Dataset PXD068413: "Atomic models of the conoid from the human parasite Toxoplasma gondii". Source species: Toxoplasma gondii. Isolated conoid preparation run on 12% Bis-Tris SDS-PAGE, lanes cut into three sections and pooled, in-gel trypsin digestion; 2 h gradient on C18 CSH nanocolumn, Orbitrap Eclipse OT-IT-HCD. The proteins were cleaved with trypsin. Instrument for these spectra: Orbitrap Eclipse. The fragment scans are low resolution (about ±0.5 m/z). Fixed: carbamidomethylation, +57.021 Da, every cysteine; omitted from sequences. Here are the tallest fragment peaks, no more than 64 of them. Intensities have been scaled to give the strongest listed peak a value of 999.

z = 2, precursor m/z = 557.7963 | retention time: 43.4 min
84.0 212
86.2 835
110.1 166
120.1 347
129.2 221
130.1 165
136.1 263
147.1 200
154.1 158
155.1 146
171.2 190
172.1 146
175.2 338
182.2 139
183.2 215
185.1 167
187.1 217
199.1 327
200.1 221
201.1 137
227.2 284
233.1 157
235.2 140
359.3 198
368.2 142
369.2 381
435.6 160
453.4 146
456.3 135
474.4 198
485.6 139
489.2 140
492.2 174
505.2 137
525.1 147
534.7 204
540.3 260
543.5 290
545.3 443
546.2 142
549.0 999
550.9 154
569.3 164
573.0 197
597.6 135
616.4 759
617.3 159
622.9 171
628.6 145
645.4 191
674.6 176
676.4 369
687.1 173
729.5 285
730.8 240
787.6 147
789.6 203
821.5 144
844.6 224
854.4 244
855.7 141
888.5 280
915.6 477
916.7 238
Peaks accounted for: 175.2 y1 +R, 359.3 y3 +LA, 474.4 y4 +D, 545.3 y5 +A, 616.4 y6 +A, 729.5 y7 +L, 844.6 y8 +D, 915.6 y9 +A, 456.3 y4-H2O, 182.2 b2-H2O, 183.2 b2-NH3, 368.2 b4-H2O, 369.2 b4-NH3, 549.0 precursor-H2O²⁺, 86.2 Imm-L/I, 546.2 y5+i, 617.3 y6+i, 916.7 y9+i
Call: QAADLAADLAR
P(correct): 0.99
Modified residues: none
Formula: C46H79N15O17
Calculated mass: 1113.5778 Da
Error: +0.2 ppm
Matched intensity: 41%
Measured neutral mass: 1113.578 Da